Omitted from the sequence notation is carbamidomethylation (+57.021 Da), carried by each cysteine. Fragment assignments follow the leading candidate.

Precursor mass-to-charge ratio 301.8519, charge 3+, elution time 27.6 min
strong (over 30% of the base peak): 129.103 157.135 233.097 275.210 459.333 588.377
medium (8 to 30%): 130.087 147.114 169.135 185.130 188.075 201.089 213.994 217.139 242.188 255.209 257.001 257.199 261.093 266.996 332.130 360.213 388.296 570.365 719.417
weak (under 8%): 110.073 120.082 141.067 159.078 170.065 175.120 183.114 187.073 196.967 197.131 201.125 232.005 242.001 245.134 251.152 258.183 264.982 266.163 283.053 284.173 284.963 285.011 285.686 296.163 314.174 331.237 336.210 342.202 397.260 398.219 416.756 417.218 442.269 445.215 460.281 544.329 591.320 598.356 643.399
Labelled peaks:
- y1, 147.11
- y2, 275.21
- y3, 388.30
- y4, 459.33
- y5, 588.38
- y6, 719.42
- y6++, 360.21
- y7++, 416.76
- b2, 185.13
- b4, 445.22
- y1-H2O, 129.10
- y1-NH3, 130.09
- y2-H2O, 257.20
- y2-NH3, 258.18
- y5-H2O, 570.37
- y5-H2O++, 285.69
- a2, 157.14
- a4, 417.22
- int EA, 201.09
- int IM-CO, 217.14
- int ME-CO, 233.10
- int IK, 242.19
- int IM, 245.13
- int ME, 261.09
- int EAI-H2O, 296.16
- int EAI, 314.17
- int MEA, 332.13
- int EAIK, 442.27
Top candidate: AIMEAIKK, 99%
PTMs: none
Elemental formula: C40H74N10O11S
Monoisotopic mass: 902.5259 Da
Precursor mass error: +8.8 ppm
Matched intensity: 76%
Backbone bonds with an ion: 7 of 7
Protein match: Propionyl-CoA carboxylase alpha chain, mitochondrial (PCCA, P05165)
Species: Homo sapiens

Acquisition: Sample organism: Homo sapiens. Peptide fragmentation: HCD.